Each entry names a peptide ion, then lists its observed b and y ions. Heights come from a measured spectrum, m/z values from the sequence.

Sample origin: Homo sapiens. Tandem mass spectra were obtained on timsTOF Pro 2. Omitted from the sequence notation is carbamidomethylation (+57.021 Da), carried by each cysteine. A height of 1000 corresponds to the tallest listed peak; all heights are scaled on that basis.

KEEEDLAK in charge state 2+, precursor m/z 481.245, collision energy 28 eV
m/z 218.150, intensità 205 "y2"
m/z 258.145, intensità 76 "b2"
m/z 331.234, intensità 268 "y3"
m/z 387.187, intensità 271 "b3"
m/z 446.261, intensità 107 "y4"
m/z 516.230, intensità 180 "b4"
m/z 575.304, intensità 394 "y5"
m/z 631.257, intensità 426 "b5"
m/z 704.346, intensità 858 "y6"
m/z 744.341, intensità 186 "b6"
m/z 815.378, intensità 252 "b7"
m/z 833.389, intensità 1000 "y7"

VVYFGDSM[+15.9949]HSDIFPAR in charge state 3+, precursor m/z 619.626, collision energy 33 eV
m/z 199.144, intensità 652 "b2"
m/z 343.209, intensità 390 "y3"
m/z 362.207, intensità 424 "b3"
m/z 471.743, intensità 407 "y8++"
m/z 490.277, intensità 619 "y4"
m/z 545.261, intensità 381 "y9++"
m/z 588.777, intensità 373 "y10++"
m/z 603.361, intensità 313 "y5"
m/z 646.290, intensità 407 "y11++"
m/z 674.801, intensità 636 "y12++"
m/z 718.388, intensità 780 "y6"
m/z 748.335, intensità 1000 "y13++"
m/z 805.420, intensità 373 "y7"
m/z 829.867, intensità 907 "y14++"
m/z 841.880, intensità 178 "b15++"
m/z 879.401, intensità 746 "y15++"
m/z 942.479, intensità 237 "y8"
m/z 1089.515, intensità 93 "y9"
m/z 1291.574, intensità 280 "y11"

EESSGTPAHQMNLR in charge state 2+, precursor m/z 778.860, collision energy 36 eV
m/z 346.124, intensità 742 "b3"
m/z 490.178, intensità 561 "b5"
m/z 533.286, intensità 470 "y4"
m/z 591.226, intensità 1000 "b6"
m/z 661.345, intensità 697 "y5"
m/z 798.404, intensità 697 "y6"
m/z 869.441, intensità 727 "y7"
m/z 896.374, intensità 151 "b9"
m/z 966.494, intensità 682 "y8"

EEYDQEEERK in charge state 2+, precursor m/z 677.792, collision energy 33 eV
m/z 259.092, intensità 875 "b2"
m/z 303.214, intensità 125 "y2"
m/z 432.257, intensità 318 "y3"
m/z 537.183, intensità 125 "b4"
m/z 561.299, intensità 1000 "y4"
m/z 690.342, intensità 386 "y5"
m/z 818.400, intensità 534 "y6"
m/z 933.427, intensità 545 "y7"
m/z 1096.491, intensità 125 "y8"

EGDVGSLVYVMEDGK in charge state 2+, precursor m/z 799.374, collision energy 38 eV
m/z 204.134, intensità 894 "y2"
m/z 302.098, intensità 979 "b3"
m/z 545.220, intensità 234 "b6"
m/z 579.244, intensità 213 "y5"
m/z 678.313, intensità 234 "y6"
m/z 841.376, intensità 511 "y7"
m/z 920.436, intensità 489 "b9"
m/z 940.444, intensità 234 "y8"
m/z 1053.529, intensità 1000 "y9"
m/z 1197.582, intensità 468 "y11"